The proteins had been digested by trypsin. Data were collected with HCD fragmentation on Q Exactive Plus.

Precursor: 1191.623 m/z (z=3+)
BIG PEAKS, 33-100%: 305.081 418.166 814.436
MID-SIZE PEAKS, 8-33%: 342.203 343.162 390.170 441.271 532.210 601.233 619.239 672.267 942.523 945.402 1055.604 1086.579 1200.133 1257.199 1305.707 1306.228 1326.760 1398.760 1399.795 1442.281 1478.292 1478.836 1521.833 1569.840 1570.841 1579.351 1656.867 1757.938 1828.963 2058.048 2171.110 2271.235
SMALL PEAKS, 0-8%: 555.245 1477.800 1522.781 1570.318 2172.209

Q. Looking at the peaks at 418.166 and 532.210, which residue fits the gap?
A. Gap: 114.044 | Match: asparagine (N) | Residue mass: 114.043

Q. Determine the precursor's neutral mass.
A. Subtract 1.00728 from the m/z and multiply the result by 3: 3571.847 Da.

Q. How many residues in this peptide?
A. The peptide has 33 residues.

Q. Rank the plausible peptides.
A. (+42.01)-M(+15.99)DLNSASSVVLQVLTQATSQDTAVLKPAEEQLK (very strong, 99%)

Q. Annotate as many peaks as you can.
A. b2 at 305.08, internal DLN at 343.16, a3 at 390.17, b3 at 418.17, b4 at 532.21, b5-H2O at 601.23, b5 at 619.24, b6-H2O at 672.27, y7 at 814.44, y8 at 942.52, b9-H2O at 945.40, y9 at 1055.60, y24²⁺ at 1305.71, y12 at 1326.76, y26²⁺ at 1398.76, y27²⁺ at 1442.28, y28²⁺ at 1477.80, y28²⁺ M+1 at 1478.29, y14 at 1569.84, y14 M+1 at 1570.84, y15 at 1656.87, y16 at 1757.94, y17 at 1828.96, y19 at 2058.05

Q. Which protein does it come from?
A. Importin-11 (Ipo11, Q8K2V6), residues 1 to 33.

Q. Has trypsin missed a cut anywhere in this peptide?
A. None were missed.

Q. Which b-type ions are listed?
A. b2, b3, b4 and b5.